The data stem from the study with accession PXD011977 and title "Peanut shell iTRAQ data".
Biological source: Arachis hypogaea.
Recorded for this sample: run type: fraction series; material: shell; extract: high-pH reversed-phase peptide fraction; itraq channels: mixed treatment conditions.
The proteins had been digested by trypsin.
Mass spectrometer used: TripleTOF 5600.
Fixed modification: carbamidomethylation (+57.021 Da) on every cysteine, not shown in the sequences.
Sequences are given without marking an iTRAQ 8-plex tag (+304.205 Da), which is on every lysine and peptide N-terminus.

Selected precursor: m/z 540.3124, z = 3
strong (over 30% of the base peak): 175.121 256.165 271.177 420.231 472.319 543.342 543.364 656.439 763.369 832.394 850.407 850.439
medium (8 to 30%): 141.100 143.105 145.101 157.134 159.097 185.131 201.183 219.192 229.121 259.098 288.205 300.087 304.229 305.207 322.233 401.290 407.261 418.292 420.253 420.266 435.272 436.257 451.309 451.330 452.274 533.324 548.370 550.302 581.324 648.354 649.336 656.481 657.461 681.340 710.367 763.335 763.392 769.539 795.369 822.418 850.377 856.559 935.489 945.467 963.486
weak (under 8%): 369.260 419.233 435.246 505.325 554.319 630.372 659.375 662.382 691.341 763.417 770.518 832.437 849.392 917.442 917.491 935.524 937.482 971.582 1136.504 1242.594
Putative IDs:
1. DIDDSLIAAIIR [secure]
Monoisotopic mass: 1617.9244 Da
Error: -5.6 ppm
Matched intensity: 45%
Bonds covered: 10 of 11
Neutral mass: 1617.915 Da
Marked peaks:
y1+ 175.121
int(IAA) 256.165
y2-NH3+ 271.177
y2+ 288.205
y3+ 401.290
y8-NH3++ 420.266
y4+ 472.319
a2+ 505.325
b2+ 533.324
y5+ 543.364
b3+ 648.354
y6+ 656.439
b4+ 763.369
y7+ 769.539
a5+ 822.418
b5-H2O+ 832.394
b5+ 850.407
y8+ 856.559
b6-H2O+ 945.467
b6+ 963.486
y9+ 971.582